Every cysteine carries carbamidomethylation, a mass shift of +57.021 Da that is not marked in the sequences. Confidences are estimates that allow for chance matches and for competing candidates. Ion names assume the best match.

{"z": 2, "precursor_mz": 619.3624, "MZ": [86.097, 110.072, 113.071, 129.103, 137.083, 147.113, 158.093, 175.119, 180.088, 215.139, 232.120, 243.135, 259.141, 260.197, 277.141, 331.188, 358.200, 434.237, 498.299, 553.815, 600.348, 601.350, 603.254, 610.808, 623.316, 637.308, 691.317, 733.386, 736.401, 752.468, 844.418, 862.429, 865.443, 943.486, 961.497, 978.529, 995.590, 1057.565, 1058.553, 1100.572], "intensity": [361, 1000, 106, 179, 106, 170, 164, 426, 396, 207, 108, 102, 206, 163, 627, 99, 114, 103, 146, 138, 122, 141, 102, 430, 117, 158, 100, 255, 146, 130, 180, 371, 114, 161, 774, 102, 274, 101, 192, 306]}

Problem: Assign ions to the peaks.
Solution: {"147.113": "y1", "260.197": "y2", "752.468": "y6", "995.590": "y8", "498.299": "y8²⁺", "243.135": "b2", "865.443": "b7", "978.529": "b8", "129.103": "y1-H2O", "553.815": "y9-H2O²⁺", "961.497": "b8-NH3", "215.139": "a2", "86.097": "immonium L/I", "110.072": "immonium H"}

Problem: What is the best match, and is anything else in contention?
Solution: IEN[Deamidated]KEHLILK
P(correct): 98%
Alternatives: nothing close

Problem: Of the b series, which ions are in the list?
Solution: b2, b7 and b8.

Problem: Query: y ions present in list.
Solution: y1, y2, y6 and y8.

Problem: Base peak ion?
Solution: The annotation at m/z 110.072 is immonium H, which stands for the immonium ion of histidine.

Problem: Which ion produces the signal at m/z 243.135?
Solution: The m/z 243.135 peak is b2, meaning the first 2 residues (IE), charge 1+.